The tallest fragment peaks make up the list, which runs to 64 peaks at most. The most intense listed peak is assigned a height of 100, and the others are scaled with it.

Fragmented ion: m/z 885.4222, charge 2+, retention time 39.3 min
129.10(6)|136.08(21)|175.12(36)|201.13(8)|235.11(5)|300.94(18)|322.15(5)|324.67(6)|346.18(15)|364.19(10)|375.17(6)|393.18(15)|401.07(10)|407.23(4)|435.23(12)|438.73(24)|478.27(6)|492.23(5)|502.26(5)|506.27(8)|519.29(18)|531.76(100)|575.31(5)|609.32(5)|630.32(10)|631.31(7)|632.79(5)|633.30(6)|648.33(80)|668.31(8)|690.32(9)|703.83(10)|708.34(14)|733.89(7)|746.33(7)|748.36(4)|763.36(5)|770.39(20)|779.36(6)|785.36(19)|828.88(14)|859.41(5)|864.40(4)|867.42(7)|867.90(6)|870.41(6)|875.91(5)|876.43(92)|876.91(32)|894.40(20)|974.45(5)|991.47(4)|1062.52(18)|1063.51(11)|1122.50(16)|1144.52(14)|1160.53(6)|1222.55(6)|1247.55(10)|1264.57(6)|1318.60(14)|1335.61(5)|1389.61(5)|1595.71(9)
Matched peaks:
175.12 → y1
519.29 → y4
648.33 → y5
763.36 → y6
991.47 → y8
1062.52 → y9
531.76 → y9(2+)
1264.57 → y11
632.79 → y11(2+)
1335.61 → y12
668.31 → y12(2+)
703.83 → y13(2+)
785.36 → y14(2+)
828.88 → y15(2+)
201.13 → b2
364.19 → b3
435.23 → b4
506.27 → b5
708.34 → b7
779.36 → b8
894.40 → b9
1122.50 → b11
1595.71 → b15
502.26 → y4-NH3
630.32 → y5-H2O
631.31 → y5-NH3
746.33 → y6-NH3
859.41 → y7-NH3
974.45 → y8-NH3
1160.53 → y10-NH3
1247.55 → y11-NH3
1318.60 → y12-NH3
1389.61 → y13-NH3
346.18 → b3-H2O
690.32 → b7-H2O
407.23 → a4
478.27 → a5
876.91 → parent-NH3(2+)
235.11 → int. YA
322.15 → int. SYA
393.18 → int. SYAA
136.08 → imm Y
Proposed sequence: ISYAASDADLDEGMRR
Confidence in the match: high
Molecular formula: C72H116N22O28S; Neutral mass: 1768.830 Da; Order taken from the database: S6-D7, G13-R15

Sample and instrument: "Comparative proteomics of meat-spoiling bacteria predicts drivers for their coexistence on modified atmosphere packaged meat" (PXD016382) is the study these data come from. Recorded for this sample: material: bacterial cells; medium: meat simulation medium; time: exponential growth phase. The protease used was trypsin. Acquisition details: instrument Q Exactive HF-X, fragmentation HCD.